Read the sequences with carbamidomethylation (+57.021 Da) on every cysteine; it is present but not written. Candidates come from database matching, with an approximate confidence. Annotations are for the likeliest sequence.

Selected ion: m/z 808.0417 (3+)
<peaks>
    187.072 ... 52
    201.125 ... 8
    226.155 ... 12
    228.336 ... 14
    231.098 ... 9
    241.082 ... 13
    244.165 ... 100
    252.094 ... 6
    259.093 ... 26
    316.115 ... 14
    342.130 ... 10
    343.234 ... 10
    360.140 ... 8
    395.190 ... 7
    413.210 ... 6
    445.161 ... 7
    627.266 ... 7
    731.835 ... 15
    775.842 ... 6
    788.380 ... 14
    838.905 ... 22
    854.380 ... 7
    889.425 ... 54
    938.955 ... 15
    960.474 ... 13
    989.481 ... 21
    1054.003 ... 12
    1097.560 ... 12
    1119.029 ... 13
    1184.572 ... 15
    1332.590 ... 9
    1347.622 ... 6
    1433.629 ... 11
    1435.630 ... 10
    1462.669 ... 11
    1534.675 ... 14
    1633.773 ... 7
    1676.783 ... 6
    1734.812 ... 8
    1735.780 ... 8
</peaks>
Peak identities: 244.165: y2 +PK | 343.234: y3 +V | 960.474: y8 | 1097.560: y9 +H | 1184.572: y10 +S | 1347.622: y11 +Y | 1462.669: y12 +D | 731.835: y12²⁺ | 788.380: y13²⁺ +L | 1676.783: y14 +T | 838.905: y14²⁺ | 889.425: y15²⁺ +T | 938.955: y16²⁺ +V | 989.481: y17²⁺ +T | 1054.003: y18²⁺ +E | 187.072: b2 +GE | 316.115: b3 +E | 445.161: b4 +E | 226.155: y2-H2O | 627.266: b6-H2O | 201.125: int(TV) | 231.098: int(ET) | 241.082: int(EE-H2O) | 259.093: int(EE) | 342.130: int(EET-H2O) | 360.140: int(EET)
Ranking:
- GEEETVTTLDYSHCSLEQVPK (prob. 99%)
Molecular formula: C102H160N26O40S; Share of listed intensity explained: 80%; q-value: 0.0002; Taxon: Mus musculus; Observed mass: 2421.103 Da

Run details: The sample material stems from Mus musculus. Proteolytic enzyme: trypsin. The peptide ions were fragmented by HCD; the mass spectrometer was Orbitrap Exploris 480.